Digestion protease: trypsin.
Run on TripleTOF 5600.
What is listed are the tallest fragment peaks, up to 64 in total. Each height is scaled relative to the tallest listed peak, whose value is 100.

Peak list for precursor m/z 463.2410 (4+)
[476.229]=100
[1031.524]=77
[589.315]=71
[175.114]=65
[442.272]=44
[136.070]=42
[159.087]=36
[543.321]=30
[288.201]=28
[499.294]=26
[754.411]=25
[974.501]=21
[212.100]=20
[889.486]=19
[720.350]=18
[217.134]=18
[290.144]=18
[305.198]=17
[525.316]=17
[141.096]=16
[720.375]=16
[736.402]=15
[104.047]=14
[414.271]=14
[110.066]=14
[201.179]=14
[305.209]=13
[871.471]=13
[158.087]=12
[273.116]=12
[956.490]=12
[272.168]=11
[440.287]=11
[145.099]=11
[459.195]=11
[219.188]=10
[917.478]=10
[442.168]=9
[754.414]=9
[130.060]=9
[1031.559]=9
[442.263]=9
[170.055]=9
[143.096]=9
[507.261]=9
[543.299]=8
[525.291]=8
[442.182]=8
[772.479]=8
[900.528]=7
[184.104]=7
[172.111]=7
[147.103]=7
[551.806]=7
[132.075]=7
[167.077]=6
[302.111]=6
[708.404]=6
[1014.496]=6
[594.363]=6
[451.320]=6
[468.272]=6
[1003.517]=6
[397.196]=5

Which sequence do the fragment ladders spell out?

For the precursor at m/z 463.2410 in charge state 4+, the neutral mass is 1848.935 Da.

y ions in order from the C-terminus, measured from water plus a proton (19.018):
y2 290.144: +271.126 = tentatively D + R, order unknown
y3 476.229: +186.085 = W
y4 589.315: +113.086 = L/I
y5 720.350: +131.035 = M
Remaining mass between the last y ion and MH+: 1129.59 = a gap that this step does not resolve

Reading the b ions from the N-terminus, with a proton (1.007) as the start:
b1 442.272: +441.265 = H with the terminal +304.21
b2 543.321: +101.049 = T
b4 754.414: +211.093 = tentatively N + P, order unknown
b5 917.478: +163.064 = Y
b6 974.501: +57.023 = G
b7 1031.524: +57.023 = G

The complement of y 720.350 lies 99.08 from b 1031.524: V

These steps get as far as (itraq8)-HT[211.093 Da]YGGVMLW[271.126 Da], leaving the gaps open. Any L could be I.

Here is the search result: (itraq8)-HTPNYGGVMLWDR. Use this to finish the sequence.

211.093 Da is PN, whose residues add up to 211.096.
271.126 Da is DR, whose residues add up to 271.128.
Its calculated mass is 1848.925 Da, and the precursor gives 1848.935.

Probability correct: 0.99
Annotation:
ion	m/z
y(3)	476.229
b(7)	1031.524
y(4)	589.315
b(1)	442.272
b(2)	543.321
b(6)	974.501
a(5)	889.486
y(5)	720.350
y(2)	290.144
b(4)-H2O	736.402
a(1)	414.271
y(2)-NH3	273.116
b(6)-H2O	956.490
y(3)-NH3	459.195
b(5)	917.478
b(4)	754.414
b(7)-H2O++	507.261
b(7)-NH3	1014.496